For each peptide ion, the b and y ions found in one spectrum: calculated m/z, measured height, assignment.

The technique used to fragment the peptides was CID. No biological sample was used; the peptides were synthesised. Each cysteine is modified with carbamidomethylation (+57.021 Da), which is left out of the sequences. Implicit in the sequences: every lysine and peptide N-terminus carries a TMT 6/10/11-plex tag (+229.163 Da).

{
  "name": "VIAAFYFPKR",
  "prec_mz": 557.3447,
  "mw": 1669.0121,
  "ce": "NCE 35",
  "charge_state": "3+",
  "mz_array": [175.119,315.218,329.239,388.753,442.323,470.284,513.360,532.377,543.819,579.337,584.397,614.856,629.430,671.398,731.465,748.458,776.498,894.529,939.561,1041.597,1086.630,1157.667,1228.704],
  "intensity_array": [70,80,200,70,100,70,130,40,220,90,280,370,150,1000,450,320,70,270,40,90,30,20,20],
  "label": ["y1","y3²⁺","b1","y4²⁺","b2","y5²⁺","b3","y2","y6²⁺","y7²⁺","b4","y8²⁺","y3","y9²⁺","b5","b9²⁺","y4","b6","y5","b7","y6","y7","y8"]
}

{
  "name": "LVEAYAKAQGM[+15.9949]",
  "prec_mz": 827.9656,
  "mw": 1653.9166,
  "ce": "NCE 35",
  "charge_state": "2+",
  "mz_array": [343.254,422.170,425.736,442.323,542.787,571.365,607.308,617.384,642.402,652.903,716.932,745.443,779.428,805.466,850.465,876.503,1013.529,1084.566,1213.608,1233.761,1304.798,1312.677,1432.856],
  "intensity_array": [150,10,20,200,20,230,20,340,190,480,1000,660,170,240,80,170,110,130,80,90,60,110,30],
  "label": ["b1","y4","y6²⁺","b2","y8²⁺","b3","y9²⁺","b7²⁺","b4","b8²⁺","b9²⁺","b10²⁺","y5","b5","y6","b6","y7","y8","y9","b7","b8","y10","b9"]
}

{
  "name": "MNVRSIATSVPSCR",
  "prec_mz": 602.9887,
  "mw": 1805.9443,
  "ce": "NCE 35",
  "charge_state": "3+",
  "mz_array": [175.119,260.121,335.150,361.211,365.715,409.231,422.182,439.213,465.773,475.254,495.755,501.292,519.234,539.271,551.816,574.322,595.332,617.322,618.303,644.866,666.856,693.392,705.335,723.878,730.423,736.908,806.383,817.455,877.420,990.504,1001.576,1077.536,1102.624,1189.656,1288.724],
  "intensity_array": [122,49,49,98,293,122,98,24,73,171,24,268,1000,73,268,366,634,49,244,708,146,98,390,195,49,390,463,585,317,122,24,219,24,49,73],
  "label": ["y1","y4²⁺","y2","b1","b4²⁺","b5²⁺","y3","y8²⁺","b6²⁺","b2","y9²⁺","b7²⁺","y4","y10²⁺","b8²⁺","b3","b9²⁺","y11²⁺","y5","b10²⁺","y12²⁺","b11²⁺","y6","y13²⁺","b4","b12²⁺","y7","b5","y8","y9","b7","y10","b8","b9","b10"]
}

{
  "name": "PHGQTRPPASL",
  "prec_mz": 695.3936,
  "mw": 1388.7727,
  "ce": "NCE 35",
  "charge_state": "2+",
  "mz_array": [290.171,327.223,371.216,375.708,387.224,435.246,453.759,464.282,484.277,502.285,521.303,532.286,550.812,586.330,629.846,640.378,649.362,741.425,750.410,869.484,906.511,926.505,1063.564,1171.653,1258.685],
  "intensity_array": [24,24,73,37,49,49,207,317,963,37,195,98,61,402,915,1000,305,171,122,85,524,524,171,24,12],
  "label": ["y3","b1","y7²⁺","b5²⁺","y4","y8²⁺","b6²⁺","b2","y5","b7²⁺","b3","y10²⁺","b8²⁺","b9²⁺","b10²⁺","y6","b4","y7","b5","y8","b6","y9","y10","b9","b10"]
}

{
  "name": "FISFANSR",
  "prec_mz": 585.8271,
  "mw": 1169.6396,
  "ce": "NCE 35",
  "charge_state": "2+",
  "mz_array": [175.119,262.151,297.653,341.169,376.194,377.239,397.711,447.231,490.323,594.299,681.331,724.423,794.416,795.460,909.503,996.535],
  "intensity_array": [90,50,20,40,60,600,30,110,540,110,680,490,1000,930,360,330],
  "label": ["y1","y2","y5²⁺","y6²⁺","y3","b1","y7²⁺","y4","b2","y5","y6","b4","y7","b5","b6","b7"]
}

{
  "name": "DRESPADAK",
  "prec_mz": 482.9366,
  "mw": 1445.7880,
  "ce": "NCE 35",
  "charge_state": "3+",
  "mz_array": [251.153,281.674,315.674,345.197,359.190,365.718,376.276,407.716,409.234,443.235,447.313,501.298,536.267,551.806,562.340,630.341,633.377,730.430,817.462,1000.490],
  "intensity_array": [30,40,80,110,90,50,120,20,10,60,570,1000,50,80,150,20,50,80,20,20],
  "label": ["b2²⁺","y3²⁺","b3²⁺","b1","b4²⁺","y5²⁺","y1","b5²⁺","y6²⁺","b6²⁺","y2","b2","b8²⁺","y8²⁺","y3","b3","y4","y5","y6","b7"]
}

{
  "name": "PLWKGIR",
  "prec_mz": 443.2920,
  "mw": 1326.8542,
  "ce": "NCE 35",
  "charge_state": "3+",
  "mz_array": [175.119,345.224,351.745,492.326,501.327,520.836,577.379,626.386],
  "intensity_array": [202,40,20,374,61,505,1000,30],
  "label": ["y1","y3","y4²⁺","b4²⁺","y6²⁺","b5²⁺","b6²⁺","b3"]
}

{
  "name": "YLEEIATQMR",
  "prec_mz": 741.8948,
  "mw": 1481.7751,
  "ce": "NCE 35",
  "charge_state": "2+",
  "mz_array": [306.159,393.234,434.218,489.240,506.318,535.266,545.782,606.303,635.360,719.387,764.403,848.429,877.487,948.524,977.472,1049.572,1090.556,1177.630,1308.671],
  "intensity_array": [37,593,56,204,593,259,19,426,815,1000,963,852,648,629,741,278,926,241,259],
  "label": ["y2","b1","y3","y8²⁺","b2","y4","y9²⁺","y5","b3","y6","b4","y7","b5","b6","y8","b7","y9","b8","b9"]
}

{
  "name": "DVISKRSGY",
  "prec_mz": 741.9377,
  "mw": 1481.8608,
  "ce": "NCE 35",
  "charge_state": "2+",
  "mz_array": [345.197,420.250,444.266,463.766,482.236,501.323,520.309,557.350,569.843,579.374,622.890,644.382,651.401,839.494,926.526,1001.640,1039.610,1138.678],
  "intensity_array": [100,20,80,10,30,20,20,80,1000,330,50,40,210,20,70,20,60,90],
  "label": ["b1","y5²⁺","b2","y6²⁺","y4","b5²⁺","y7²⁺","b3","y8²⁺","b6²⁺","b7²⁺","b4","b8²⁺","y5","y6","b5","y7","y8"]
}

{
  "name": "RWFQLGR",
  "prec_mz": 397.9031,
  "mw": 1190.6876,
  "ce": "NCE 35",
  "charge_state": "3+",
  "mz_array": [116.574,173.116,175.119,193.639,232.140,286.679,310.679,345.224,360.213,386.271,403.719,424.242,473.283,480.784,509.295,620.352,719.419,806.431,847.478],
  "intensity_array": [10,40,160,130,450,60,30,740,80,220,10,350,490,220,1000,160,50,100,30],
  "label": ["y2²⁺","y3²⁺","y1","b1²⁺","y2","b2²⁺","y5²⁺","y3","b3²⁺","b1","y6²⁺","b4²⁺","y4","b5²⁺","b6²⁺","y5","b3","y6","b4"]
}

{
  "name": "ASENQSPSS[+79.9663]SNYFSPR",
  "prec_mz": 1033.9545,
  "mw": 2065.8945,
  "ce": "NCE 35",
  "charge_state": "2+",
  "mz_array": [301.207,359.204,388.239,506.272,517.282,519.208,562.724,611.250,631.325,654.766,669.336,718.796,759.383,775.817,783.378,840.339,846.415,870.410,883.854,943.468,1037.409,1124.441,1197.499,1221.494,1284.531,1308.526,1398.574,1436.584,1550.627,1561.637,1679.670,1708.705,1766.702,1795.737,1892.790],
  "intensity_array": [60,130,60,160,150,30,160,20,230,50,180,110,430,50,130,40,1000,640,100,210,30,230,40,300,60,130,70,20,80,80,30,110,50,30,40],
  "label": ["b1","y3","b2","y4","b3","y8²⁺","y9²⁺","y10²⁺","b4","y11²⁺","y5","y12²⁺","b5","y13²⁺","y6","y14²⁺","b6","y7","y15²⁺","b7","y8","y9","b9","y10","b10","y11","b11","y12","y13","b12","y14","b13","y15","b14","b15"]
}

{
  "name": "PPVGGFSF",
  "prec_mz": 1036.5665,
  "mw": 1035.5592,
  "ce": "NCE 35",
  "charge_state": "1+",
  "mz_array": [327.223,424.276,514.230,523.344,580.366,613.298,637.387,710.351,784.456,871.488],
  "intensity_array": [10,20,10,410,300,10,410,80,910,1000],
  "label": ["b1","b2","y5","b3","b4","y6","b5","y7","b6","b7"]
}

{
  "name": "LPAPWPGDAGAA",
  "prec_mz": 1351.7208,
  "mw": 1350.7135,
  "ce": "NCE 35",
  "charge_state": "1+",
  "mz_array": [440.307,511.344,558.252,608.397,744.331,794.476,841.384,891.529,912.421,948.550,1009.474,1063.577,1134.615,1191.636,1262.673],
  "intensity_array": [20,170,530,20,30,590,440,10,40,40,930,1000,140,100,310],
  "label": ["b2","b3","y7","b4","y8","b5","y9","b6","y10","b7","y11","b8","b9","b10","b11"]
}